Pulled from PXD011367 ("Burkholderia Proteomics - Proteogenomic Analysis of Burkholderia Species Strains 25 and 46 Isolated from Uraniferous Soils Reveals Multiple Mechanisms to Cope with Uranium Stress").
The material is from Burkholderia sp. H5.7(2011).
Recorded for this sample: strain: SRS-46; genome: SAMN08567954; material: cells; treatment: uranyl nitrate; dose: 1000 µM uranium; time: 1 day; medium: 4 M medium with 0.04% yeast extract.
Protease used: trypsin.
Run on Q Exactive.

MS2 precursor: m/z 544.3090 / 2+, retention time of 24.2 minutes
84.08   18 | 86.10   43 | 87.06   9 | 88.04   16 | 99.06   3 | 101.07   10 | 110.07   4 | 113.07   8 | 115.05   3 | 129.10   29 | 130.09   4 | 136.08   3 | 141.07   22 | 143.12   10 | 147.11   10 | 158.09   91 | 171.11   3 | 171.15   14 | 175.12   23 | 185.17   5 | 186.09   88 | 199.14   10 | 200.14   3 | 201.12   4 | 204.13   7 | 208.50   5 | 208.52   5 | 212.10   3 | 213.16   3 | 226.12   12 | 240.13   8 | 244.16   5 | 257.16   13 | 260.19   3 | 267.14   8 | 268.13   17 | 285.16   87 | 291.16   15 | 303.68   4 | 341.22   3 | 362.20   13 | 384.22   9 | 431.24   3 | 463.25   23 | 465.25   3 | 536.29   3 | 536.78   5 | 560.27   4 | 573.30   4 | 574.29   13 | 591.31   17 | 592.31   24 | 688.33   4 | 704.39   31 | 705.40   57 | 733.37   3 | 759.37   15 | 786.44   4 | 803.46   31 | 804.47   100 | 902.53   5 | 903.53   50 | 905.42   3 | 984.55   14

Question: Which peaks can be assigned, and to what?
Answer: 147.11 = y1 +K | 204.13 = y2 +G | 291.16 = y3 +S | 362.20 = y4 +A | 463.25 = y5 +T | 591.31 = y6 +Q | 704.39 = y7 +I | 803.46 = y8 +V | 902.53 = y9 +V | 186.09 = b2 +NA | 285.16 = b3 +V | 384.22 = b4 +V | 129.10 = y1-H2O | 130.09 = y1-NH3 | 573.30 = y6-H2O | 786.44 = y8-NH3 | 267.14 = b3-H2O | 268.13 = b3-NH3 | 87.06 = a1 | 158.09 = a2 | 257.16 = a3 | 143.12 = int AV-CO | 171.11 = int AV | 171.15 = int VV-CO | 185.17 = int VI-CO | 199.14 = int VV | 213.16 = int VI | 341.22 = int VIQ | 84.08 = Imm-K-NH3 | 86.10 = Imm-L/I | 101.07 = Imm-Q

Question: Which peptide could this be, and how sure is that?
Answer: NAVVIQTASGK (99%)

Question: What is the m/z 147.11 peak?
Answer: m/z 147.11 represents y1, namely the last residue (K), charge 1+.